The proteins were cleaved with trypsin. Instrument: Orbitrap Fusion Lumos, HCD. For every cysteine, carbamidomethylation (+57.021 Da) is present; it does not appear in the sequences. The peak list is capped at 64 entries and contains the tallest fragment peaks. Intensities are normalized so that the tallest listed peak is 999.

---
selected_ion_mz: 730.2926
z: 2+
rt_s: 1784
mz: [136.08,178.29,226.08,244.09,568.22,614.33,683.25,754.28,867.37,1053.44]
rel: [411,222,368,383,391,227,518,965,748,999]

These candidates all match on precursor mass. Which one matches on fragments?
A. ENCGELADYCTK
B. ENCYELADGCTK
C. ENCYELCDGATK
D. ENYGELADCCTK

D, that is, ENYGELADCCTK.

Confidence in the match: near certain
Labelled peaks: [(136.08, "imm(Y)"), (226.08, "b2-H2O"), (244.09, "b2"), (568.22, "y4"), (683.25, "y5"), (754.28, "y6"), (867.37, "y7"), (1053.44, "y9")]